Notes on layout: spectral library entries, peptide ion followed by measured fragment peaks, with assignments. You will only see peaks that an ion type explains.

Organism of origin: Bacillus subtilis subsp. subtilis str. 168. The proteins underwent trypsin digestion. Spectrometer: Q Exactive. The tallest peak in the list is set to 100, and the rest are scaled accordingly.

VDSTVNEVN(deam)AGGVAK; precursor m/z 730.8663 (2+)
BEGIN PEAKS
129.1026, 52% y1-H2O
130.0869, 20% y1-NH3
147.1130, 32% y1
187.1080, 20% a2
215.1035, 60% b2
228.1343, 47% internal-GVA
244.0928, 21% internal-NE
284.1236, 16% b3-H2O
302.1340, 15% b3
385.1718, 80% b4-H2O
403.1819, 18% b4
431.2621, 33% y5
502.3002, 50% y6
617.3286, 81% y7
716.3956, 58% y8
845.4375, 21% y9
959.4788, 100% y10
1058.5585, 20% y11
END PEAKS
Probability correct: 0.99

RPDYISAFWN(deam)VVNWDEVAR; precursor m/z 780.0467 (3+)
BEGIN PEAKS
120.0812, 67% immonium F
136.0759, 6% immonium Y
159.0920, 100% immonium W
175.1194, 20% y1
246.1572, 5% y2
254.1634, 6% b2
302.1156, 8% internal-WN(deam)
345.2260, 7% y3
369.1893, 6% b3
474.2682, 19% y4
589.2955, 17% y5
714.3597, 5% b6-H2O
775.3842, 24% y6
803.4109, 39% b7
889.4164, 47% y7
922.4847, 21% a8
950.4746, 74% b8
988.4872, 72% y8
1136.5511, 15% b9
1202.5789, 40% y10
1251.5853, 22% b10
END PEAKS
Probability correct: 0.99